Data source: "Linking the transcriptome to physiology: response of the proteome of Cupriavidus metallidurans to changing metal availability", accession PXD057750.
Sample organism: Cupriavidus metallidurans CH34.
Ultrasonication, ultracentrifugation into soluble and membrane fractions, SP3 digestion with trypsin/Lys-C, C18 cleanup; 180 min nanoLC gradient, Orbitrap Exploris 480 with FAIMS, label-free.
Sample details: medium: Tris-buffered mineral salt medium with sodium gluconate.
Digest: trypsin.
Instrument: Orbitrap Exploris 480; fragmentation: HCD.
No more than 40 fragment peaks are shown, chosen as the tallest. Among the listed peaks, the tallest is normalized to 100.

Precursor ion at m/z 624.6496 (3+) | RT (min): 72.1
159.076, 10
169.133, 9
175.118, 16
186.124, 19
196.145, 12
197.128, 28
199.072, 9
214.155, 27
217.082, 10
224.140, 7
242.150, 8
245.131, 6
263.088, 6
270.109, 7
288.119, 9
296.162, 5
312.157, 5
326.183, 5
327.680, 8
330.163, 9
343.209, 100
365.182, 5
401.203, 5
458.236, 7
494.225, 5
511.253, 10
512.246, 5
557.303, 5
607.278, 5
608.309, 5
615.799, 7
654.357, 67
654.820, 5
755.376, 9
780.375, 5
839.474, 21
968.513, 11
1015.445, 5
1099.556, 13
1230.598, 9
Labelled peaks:
* 159.076 = int AS
* 169.133 = int PV-CO
* 175.118 = y1
* 186.124 = int GK
* 197.128 = int PV
* 199.072 = int SE-H2O
* 214.155 = a2
* 217.082 = int SE
* 224.140 = b2-H2O
* 242.150 = b2
* 245.131 = int IM
* 263.088 = int MM
* 270.109 = int ASE-H2O
* 288.119 = int ASE
* 296.162 = b3-NH3
* 312.157 = int PVD
* 326.183 = y3-NH3
* 327.680 = y6^2
* 330.163 = int SEI
* 343.209 = y3
* 401.203 = int LASE
* 458.236 = y4
* 511.253 = b5-H2O
* 557.303 = y5
* 615.799 = y11^2
* 654.357 = y6
* 755.376 = b7-H2O
* 780.375 = y14^2
* 839.474 = y8
* 968.513 = y9
* 1099.556 = y10
* 1230.598 = y11
Peptide call: QLASEIMMEGKPVDPAR, 0.99
PTMs: none; Elemental formula: C79H134N22O26S2; Mass error: -0.6 ppm; Share of listed intensity explained: 91%; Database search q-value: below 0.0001; Species: Cupriavidus metallidurans; Order not shown by the fragments: Q1-L2, S4-I6, G10-K11, P15-A16